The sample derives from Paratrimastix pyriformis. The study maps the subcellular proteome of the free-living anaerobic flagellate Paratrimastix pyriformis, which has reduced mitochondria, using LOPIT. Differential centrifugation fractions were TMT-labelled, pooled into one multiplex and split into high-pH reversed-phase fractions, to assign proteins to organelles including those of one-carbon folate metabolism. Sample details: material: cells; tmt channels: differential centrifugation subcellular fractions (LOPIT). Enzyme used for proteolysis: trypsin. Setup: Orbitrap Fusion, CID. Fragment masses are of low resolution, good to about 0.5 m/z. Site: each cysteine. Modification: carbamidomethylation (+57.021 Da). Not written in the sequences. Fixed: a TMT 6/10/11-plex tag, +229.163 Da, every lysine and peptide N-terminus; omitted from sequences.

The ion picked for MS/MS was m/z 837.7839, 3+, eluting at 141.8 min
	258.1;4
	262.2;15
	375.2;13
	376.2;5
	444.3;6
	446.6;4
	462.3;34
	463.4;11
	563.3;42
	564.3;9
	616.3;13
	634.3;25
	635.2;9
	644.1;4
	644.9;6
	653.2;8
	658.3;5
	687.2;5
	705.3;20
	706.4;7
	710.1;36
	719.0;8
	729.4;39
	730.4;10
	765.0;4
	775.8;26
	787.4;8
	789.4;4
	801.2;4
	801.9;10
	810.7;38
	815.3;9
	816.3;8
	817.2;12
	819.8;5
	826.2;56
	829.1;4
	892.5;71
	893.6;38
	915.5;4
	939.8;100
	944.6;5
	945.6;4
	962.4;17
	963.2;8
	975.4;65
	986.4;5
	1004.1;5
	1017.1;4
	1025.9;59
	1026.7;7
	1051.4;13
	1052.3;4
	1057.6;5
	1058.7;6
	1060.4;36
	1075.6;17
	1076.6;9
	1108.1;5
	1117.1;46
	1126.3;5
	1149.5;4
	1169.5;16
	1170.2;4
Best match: TIATIYPCSSLLEQAATSISR
Est. probability: 0.99
Mods: only the fixed ones
Chemical formula: C106[13C]4H184N27[15N]O36S
Share of listed intensity explained: 72%
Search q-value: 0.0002
Observed mass: 2510.330 Da
Residues the ladder does not order: T1-I2, A3-T4, P7-C8, S9-L11, E13-Q14
Fragment ions: 939.8: b15++, 892.5: b6, 975.4: b16++, 1025.9: b17++, 563.3: y5, 729.4: b5, 810.7: y15++, 893.6: b6 iso1, 710.1: b11-H2O++, 462.3: y4, 775.8: b12++, 634.3: y6, 705.3: y7, 962.4: y9, 1075.6: y10, 1169.5: b20++, 262.2: y2, 616.3: b4, 375.2: y3, 463.4: y4 iso1, 801.9: y15-NH3++ or y15-H2O++, 730.4: b5 iso1, 564.3: y5 iso1, 1076.6: y10 iso1, 635.2: y6 iso1, 815.3: y8-H2O, 719.0: b11++, 963.2: y9 iso1, 706.4: y7 iso1, 444.3: b2, 1149.5: b8